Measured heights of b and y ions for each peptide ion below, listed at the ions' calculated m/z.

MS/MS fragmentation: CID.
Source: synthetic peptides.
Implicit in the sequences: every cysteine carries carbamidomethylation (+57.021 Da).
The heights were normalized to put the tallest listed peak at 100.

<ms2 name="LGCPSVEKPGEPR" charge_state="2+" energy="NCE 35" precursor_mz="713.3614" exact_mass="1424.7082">
<mzs>272.172 331.143 342.195 401.214 428.196 436.221 456.251 458.236 513.258 515.228 548.293 555.289 577.779 614.297 626.306 628.309 656.819 683.383 743.339 812.426 871.434 911.495 968.487 998.527 1025.508 1095.579 1154.551 1251.604 1255.610 1312.631</mzs>
<intensities>87 18 2 2 1 2 3 5 3 2 81 100 2 10 2 37 22 49 18 46 13 12 33 11 1 67 64 2 1 1</intensities>
<ion>"y(2)" "b(3)" "y(6) 2+" "y(3)" "b(4)" "b(8) 2+" "y(8) 2+" "y(4)" "b(10) 2+" "b(5)" "y(10) 2+" "y(5)" "b(11) 2+" "b(6)" "b(12) 2+" "y(11) 2+" "y(12) 2+" "y(6)" "b(7)" "y(7)" "b(8)" "y(8)" "b(9)" "y(9)" "b(10)" "y(10)" "b(11)" "b(12)" "y(11)" "y(12)"</ion>
</ms2>

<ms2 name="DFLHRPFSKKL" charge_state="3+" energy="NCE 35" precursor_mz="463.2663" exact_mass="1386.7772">
<mzs>132.102 238.166 257.126 260.197 263.103 311.700 335.177 360.226 376.187 388.292 438.277 457.238 475.324 500.754 506.806 513.246 563.348 564.801 622.392 628.849 636.882 669.347 719.445 875.546 913.468 1000.500 1012.605 1128.595</mzs>
<intensities>1 2 1 13 21 1 7 8 19 4 20 1 3 1 51 8 100 23 2 23 1 5 8 1 1 1 1 1</intensities>
<ion>"y(1)" "y(4) 2+" "b(4) 2+" "y(2)" "b(2)" "y(5) 2+" "b(5) 2+" "y(6) 2+" "b(3)" "y(3)" "y(7) 2+" "b(7) 2+" "y(4)" "b(8) 2+" "y(8) 2+" "b(4)" "y(9) 2+" "b(9) 2+" "y(5)" "b(10) 2+" "y(10) 2+" "b(5)" "y(6)" "y(7)" "b(7)" "b(8)" "y(8)" "b(9)"</ion>
</ms2>

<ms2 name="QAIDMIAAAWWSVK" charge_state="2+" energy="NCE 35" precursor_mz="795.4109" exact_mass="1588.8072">
<mzs>246.181 313.187 333.213 424.227 428.214 516.287 519.293 559.254 672.339 695.863 705.372 731.382 743.376 776.409 814.413 847.446 885.450 918.483 1031.567 1071.529 1162.608 1257.609 1277.635 1344.641 1390.719 1443.709 1461.756</mzs>
<intensities>2 6 15 1 3 2 29 13 19 1 54 4 19 57 11 64 24 100 40 20 13 15 26 5 13 6 1</intensities>
<ion>"y(2)" "b(3)" "y(3)" "y(7) 2+" "b(4)" "y(9) 2+" "y(4)" "b(5)" "b(6)" "y(12) 2+" "y(5)" "y(13) 2+" "b(7)" "y(6)" "b(8)" "y(7)" "b(9)" "y(8)" "y(9)" "b(10)" "y(10)" "b(11)" "y(11)" "b(12)" "y(12)" "b(13)" "y(13)"</ion>
</ms2>

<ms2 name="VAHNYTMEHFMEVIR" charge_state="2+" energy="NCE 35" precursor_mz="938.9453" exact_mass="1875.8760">
<mzs>288.203 308.172 387.271 409.187 422.215 473.708 516.314 542.237 585.278 596.286 615.772 647.354 681.292 686.326 728.342 745.813 785.363 794.423 795.347 817.366 851.889 853.893 889.411 931.482 946.409 1060.524 1083.468 1191.565 1230.536 1292.613 1361.577 1455.676 1490.619 1569.719 1589.688 1702.772 1706.778</mzs>
<intensities>1 2 5 1 3 1 5 1 10 1 1 11 1 5 2 2 10 15 3 5 2 100 10 16 4 17 10 21 7 40 6 24 7 19 3 7 1</intensities>
<ion>"y(2)" "b(3)" "y(3)" "b(7) 2+" "b(4)" "b(8) 2+" "y(4)" "b(9) 2+" "b(5)" "y(9) 2+" "b(10) 2+" "y(5)" "b(11) 2+" "b(6)" "y(11) 2+" "b(12) 2+" "y(12) 2+" "y(6)" "b(13) 2+" "b(7)" "b(14) 2+" "y(13) 2+" "y(14) 2+" "y(7)" "b(8)" "y(8)" "b(9)" "y(9)" "b(10)" "y(10)" "b(11)" "y(11)" "b(12)" "y(12)" "b(13)" "b(14)" "y(13)"</ion>
</ms2>

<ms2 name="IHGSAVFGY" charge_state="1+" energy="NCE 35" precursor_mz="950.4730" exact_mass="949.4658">
<mzs>308.172 386.171 395.204 466.241 485.239 556.277 565.309 643.309 700.330 712.378 769.399 837.389</mzs>
<intensities>2 7 3 13 1 1 75 1 14 100 66 14</intensities>
<ion>"b(3)" "y(3)" "b(4)" "b(5)" "y(4)" "y(5)" "b(6)" "y(6)" "y(7)" "b(7)" "b(8)" "y(8)"</ion>
</ms2>